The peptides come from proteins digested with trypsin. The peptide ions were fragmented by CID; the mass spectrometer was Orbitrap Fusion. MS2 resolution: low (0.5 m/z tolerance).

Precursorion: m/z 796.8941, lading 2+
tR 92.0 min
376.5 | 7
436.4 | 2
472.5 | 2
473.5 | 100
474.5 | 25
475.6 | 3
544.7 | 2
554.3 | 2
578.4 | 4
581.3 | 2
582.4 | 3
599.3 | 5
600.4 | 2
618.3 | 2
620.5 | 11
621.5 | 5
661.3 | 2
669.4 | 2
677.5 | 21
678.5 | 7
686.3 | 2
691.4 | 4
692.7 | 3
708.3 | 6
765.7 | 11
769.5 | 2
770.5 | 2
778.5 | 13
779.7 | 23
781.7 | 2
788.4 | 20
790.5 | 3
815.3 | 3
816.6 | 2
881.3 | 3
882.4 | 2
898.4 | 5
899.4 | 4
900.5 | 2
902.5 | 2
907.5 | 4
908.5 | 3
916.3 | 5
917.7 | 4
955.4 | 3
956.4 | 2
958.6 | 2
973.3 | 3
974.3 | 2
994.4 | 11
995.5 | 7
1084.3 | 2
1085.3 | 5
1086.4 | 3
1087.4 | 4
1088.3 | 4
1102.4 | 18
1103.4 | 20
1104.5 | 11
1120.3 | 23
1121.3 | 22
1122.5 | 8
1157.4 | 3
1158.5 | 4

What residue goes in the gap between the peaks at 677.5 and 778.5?
A gap of 101.0 fits threonine (T), residue mass 101.0.

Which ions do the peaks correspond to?
376.5 → y1
473.5 → y2
620.5 → y3
677.5 → y4
778.5 → y5
907.5 → y6
994.4 → y7
599.3 → b5
686.3 → b6
815.3 → b7
916.3 → b8
973.3 → b9
1120.3 → b10
582.4 → b5-17
898.4 → b8-18
955.4 → b9-18
1102.4 → b10-18
1103.4 → b10-17
474.5 → y2 13C
600.4 → b5 13C
621.5 → y3 13C
678.5 → y4 13C
908.5 → y6 13C
974.3 → b9 13C
995.5 → y7 13C
1104.5 → b10-17 13C

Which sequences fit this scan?
1. GTNYYSETGFPK[TMT6plex]	0.99

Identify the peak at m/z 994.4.
The ion observed at m/z 994.4 is y7. It represents the last 7 residues (SETGFPK), charge 1+.

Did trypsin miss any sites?
No, none.